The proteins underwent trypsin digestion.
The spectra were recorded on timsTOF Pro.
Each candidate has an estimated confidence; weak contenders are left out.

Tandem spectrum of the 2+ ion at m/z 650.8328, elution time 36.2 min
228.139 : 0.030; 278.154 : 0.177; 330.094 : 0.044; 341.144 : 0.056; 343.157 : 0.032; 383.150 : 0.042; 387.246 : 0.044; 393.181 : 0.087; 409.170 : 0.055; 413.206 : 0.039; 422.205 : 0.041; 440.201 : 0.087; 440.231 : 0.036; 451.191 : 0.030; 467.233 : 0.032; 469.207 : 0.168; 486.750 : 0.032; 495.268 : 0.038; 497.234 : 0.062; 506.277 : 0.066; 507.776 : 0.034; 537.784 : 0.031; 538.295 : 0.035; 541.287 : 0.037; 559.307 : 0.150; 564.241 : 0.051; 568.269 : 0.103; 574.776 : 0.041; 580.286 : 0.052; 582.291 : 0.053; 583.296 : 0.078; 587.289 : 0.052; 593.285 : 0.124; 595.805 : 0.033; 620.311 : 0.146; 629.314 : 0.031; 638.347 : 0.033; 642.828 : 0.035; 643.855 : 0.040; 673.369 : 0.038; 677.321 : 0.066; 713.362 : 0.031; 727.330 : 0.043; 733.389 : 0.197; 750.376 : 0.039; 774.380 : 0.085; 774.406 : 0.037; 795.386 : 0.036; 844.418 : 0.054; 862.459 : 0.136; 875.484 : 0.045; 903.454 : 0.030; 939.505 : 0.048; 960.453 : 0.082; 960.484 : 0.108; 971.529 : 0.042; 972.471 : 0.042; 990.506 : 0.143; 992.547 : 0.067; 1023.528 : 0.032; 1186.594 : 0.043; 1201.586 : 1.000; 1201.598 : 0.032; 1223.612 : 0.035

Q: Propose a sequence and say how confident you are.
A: VPDQQINLDMK
Posterior probability: 99%
Competing matches: none in contention

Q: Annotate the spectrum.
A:
278.154,y2 +MK
393.181,y3 +D
620.311,y5 +NL
733.389,y6 +I
495.268,y8++ +QQ
1201.586,y10 +PD
568.269,b5
795.386,b7 +IN
1023.528,b9 +LD
844.418,y7-NH3
972.471,y8-NH3
486.750,y8-NH3++
422.205,b4-H2O
341.144,internal PDQ
469.207,internal PDQQ
582.291,internal PDQQI

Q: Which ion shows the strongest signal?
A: m/z 1201.586: y10, the last 10 residues (PDQQINLDMK), charge 1+.